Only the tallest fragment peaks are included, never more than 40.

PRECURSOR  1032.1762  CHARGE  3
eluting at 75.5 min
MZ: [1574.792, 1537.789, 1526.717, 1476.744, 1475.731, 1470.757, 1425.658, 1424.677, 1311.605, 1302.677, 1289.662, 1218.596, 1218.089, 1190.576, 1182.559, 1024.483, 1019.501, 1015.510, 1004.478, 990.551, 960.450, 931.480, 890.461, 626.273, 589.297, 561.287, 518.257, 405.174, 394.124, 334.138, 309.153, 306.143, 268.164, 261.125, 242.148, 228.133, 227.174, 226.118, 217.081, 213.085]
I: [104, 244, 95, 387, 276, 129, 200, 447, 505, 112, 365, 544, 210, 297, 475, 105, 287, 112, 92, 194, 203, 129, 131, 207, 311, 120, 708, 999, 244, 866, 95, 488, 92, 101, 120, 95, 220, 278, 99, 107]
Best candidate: (cam)-FEALAAPGATFGSGWVWVC(cam)VNQKGDELK, 0.35
Observed mass: 3093.507 Da
Identified fragments:
405.174 b3
334.138 b2
518.257 b4
1218.596 y22^2+ isotope
306.143 a2
1476.744 y12 isotope
1289.662 y11
589.297 b5
1190.576 b12
226.118 internal APG
1475.731 y12
1218.089 y22^2+
931.480 y8
561.287 y5
1574.792 y13

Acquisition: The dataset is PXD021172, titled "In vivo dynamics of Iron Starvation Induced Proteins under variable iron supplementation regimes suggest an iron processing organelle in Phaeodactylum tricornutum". Biological source: Phaeodactylum tricornutum. Sample details: material: cells. Proteins were proteolysed with trypsin. What were the spectra measured on? Q Exactive Plus.